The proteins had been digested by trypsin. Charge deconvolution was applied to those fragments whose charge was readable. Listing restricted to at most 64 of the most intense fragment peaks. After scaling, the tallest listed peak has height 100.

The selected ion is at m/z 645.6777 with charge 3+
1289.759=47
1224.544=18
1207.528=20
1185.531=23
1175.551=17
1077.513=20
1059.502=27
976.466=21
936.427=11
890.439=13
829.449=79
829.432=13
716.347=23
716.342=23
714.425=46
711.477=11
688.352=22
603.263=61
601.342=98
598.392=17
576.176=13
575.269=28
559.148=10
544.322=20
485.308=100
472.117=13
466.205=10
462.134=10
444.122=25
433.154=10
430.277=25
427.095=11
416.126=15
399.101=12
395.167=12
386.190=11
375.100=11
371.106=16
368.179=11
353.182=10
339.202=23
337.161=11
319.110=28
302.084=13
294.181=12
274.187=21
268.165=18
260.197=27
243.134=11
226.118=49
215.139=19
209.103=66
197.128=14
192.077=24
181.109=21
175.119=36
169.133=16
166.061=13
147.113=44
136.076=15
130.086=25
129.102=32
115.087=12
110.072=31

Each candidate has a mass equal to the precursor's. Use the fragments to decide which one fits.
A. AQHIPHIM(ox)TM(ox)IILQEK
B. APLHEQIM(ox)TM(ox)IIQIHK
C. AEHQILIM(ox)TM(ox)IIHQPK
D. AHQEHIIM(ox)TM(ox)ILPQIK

D (AHQEHIIM(ox)TM(ox)ILPQIK).

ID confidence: firm
Peak assignments: imm(H) 110.072, y1-H2O 129.102, y1-NH3 130.086, y1 147.113, a2 181.109, b2 209.103, int PQ 226.118, y2 260.197, b3 337.161, int LPQ 339.202, int HQE 395.167, b4 466.205, y4 485.308, a5 575.269, y5 598.392, y10-H2O^2 601.342, b5 603.263, a6 688.352, y6 711.477, b6 716.347, b7 829.432, b8 976.466, b9-H2O 1059.502, b9 1077.513, b10-NH3 1207.528, b10 1224.544